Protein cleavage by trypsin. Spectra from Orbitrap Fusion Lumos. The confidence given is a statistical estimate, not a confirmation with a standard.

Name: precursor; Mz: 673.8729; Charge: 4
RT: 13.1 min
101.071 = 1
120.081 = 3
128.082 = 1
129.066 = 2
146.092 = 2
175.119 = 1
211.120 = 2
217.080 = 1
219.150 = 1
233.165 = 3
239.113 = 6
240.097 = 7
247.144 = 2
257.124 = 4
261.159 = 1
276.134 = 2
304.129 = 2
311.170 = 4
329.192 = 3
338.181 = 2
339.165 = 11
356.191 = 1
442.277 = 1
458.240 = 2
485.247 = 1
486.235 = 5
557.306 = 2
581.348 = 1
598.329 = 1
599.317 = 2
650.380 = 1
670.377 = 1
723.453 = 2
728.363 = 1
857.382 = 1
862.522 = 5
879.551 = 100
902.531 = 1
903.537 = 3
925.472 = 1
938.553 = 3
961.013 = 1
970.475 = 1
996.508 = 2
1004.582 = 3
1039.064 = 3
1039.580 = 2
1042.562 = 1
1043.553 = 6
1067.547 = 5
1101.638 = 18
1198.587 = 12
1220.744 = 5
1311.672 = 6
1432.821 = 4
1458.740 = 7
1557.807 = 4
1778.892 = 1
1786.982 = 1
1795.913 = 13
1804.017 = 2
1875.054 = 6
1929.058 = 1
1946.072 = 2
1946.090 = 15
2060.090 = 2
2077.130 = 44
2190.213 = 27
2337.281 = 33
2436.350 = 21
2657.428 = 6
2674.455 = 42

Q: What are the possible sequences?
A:
- QQVFIMAATNRPDIIDPAILRPGR [secure]

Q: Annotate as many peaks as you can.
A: 879.551 = y8, 2077.130 = y19, 2337.281 = y21, 2190.213 = y20, 2436.350 = y22, 1946.090 = y18, 1795.913 = b16-H2O, 339.165 = b3-NH3, 240.097 = b2-NH3, 1875.054 = y17, 239.113 = b2-H2O, 862.522 = y8-NH3, 486.235 = b4-NH3, 1220.744 = y11, 1432.821 = y13, 257.124 = b2, 120.081 = imm F, 1039.064 = y19^2, 233.165 = internal FI-CO, 329.192 = y3, 1804.017 = y16, 338.181 = b3-H2O, 2060.090 = y19-NH3, 599.317 = b5-NH3, 247.144 = internal VF, 485.247 = b4-H2O, 219.150 = internal VF-CO, 1929.058 = y18-NH3, 598.329 = b5-H2O, 175.119 = y1, 356.191 = b3, 261.159 = internal FI, 1786.982 = y16-NH3, 581.348 = y5-NH3, 101.071 = a1

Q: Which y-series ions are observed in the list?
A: y1, y3, y8, y11, y13, y16, y17, y18, y19, y20, y21 and y22.

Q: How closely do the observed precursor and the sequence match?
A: The theoretical value, m/z 673.8733, yields a relative error of -0.7 ppm.

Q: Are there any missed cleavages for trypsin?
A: Missed cleavages: none.